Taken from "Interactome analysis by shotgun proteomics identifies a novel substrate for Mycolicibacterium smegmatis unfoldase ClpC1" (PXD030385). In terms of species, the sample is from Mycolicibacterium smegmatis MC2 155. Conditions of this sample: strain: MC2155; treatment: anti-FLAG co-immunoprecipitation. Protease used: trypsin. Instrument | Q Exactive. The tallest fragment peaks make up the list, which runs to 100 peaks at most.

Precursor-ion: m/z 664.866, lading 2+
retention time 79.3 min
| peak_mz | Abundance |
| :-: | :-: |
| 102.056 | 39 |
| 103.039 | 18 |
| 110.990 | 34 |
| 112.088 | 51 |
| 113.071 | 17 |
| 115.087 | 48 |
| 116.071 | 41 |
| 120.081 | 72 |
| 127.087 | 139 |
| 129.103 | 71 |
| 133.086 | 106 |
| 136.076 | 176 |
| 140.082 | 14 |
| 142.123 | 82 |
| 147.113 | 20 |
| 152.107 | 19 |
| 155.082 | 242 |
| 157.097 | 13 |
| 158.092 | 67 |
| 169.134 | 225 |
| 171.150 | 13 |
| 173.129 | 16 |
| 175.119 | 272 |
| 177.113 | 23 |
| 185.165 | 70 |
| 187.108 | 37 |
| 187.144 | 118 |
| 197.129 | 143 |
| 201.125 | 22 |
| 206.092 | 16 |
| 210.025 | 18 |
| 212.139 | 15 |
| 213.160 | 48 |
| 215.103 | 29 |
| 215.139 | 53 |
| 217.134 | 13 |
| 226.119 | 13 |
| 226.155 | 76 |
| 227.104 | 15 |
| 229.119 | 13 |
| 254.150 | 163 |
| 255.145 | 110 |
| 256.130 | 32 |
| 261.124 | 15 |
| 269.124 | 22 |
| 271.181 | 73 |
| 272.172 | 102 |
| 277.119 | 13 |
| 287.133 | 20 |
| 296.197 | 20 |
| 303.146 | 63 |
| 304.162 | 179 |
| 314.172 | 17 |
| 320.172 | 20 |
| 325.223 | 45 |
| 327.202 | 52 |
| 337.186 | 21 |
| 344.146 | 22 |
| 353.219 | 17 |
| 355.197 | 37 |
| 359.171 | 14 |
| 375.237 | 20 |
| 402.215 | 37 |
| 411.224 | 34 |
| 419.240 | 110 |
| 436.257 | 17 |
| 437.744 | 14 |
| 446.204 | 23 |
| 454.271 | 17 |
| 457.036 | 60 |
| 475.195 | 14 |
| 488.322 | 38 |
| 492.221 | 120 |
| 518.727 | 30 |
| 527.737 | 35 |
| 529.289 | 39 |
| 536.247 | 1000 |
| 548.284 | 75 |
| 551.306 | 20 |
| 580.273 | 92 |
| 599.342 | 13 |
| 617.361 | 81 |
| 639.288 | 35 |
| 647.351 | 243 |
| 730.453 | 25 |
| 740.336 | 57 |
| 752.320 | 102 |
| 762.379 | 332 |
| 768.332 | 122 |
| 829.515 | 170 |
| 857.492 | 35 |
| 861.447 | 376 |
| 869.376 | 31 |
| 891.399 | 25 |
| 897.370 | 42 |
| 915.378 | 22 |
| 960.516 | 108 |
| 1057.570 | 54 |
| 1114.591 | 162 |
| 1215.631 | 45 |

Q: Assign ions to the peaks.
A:
mz,ion
175.119,y1 +R
272.172,y2 +P
419.240,y3 +F
548.284,y4 +E
647.351,y5 +V
762.379,y6 +D
861.447,y7 +V
960.516,y8 +V
529.289,y9^2 +P
1114.591,y10 +G
1215.631,y11 +T
215.139,b2 +IT
158.092,y1-NH3
255.145,y2-NH3
402.215,y3-NH3
197.129,b2-H2O
254.150,b3-H2O
187.144,a2
256.130,internal TGP
296.197,internal PVV
314.172,internal VVD
344.146,internal DVE
353.219,internal GPVV
355.197,internal TGPV
411.224,internal PVVD
102.056,Imm-E
112.088,Imm-R-NH3
120.081,Imm-F

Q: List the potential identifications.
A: ITGPVVDVEFPR - firm

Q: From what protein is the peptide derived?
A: ATP synthase subunit beta (atpD, A0R200), residues 15 to 26.

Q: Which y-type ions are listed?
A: y1, y2, y3, y4, y5, y6, y7, y8, y9, y10 and y11.

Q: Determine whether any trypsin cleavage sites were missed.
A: Zero missed sites.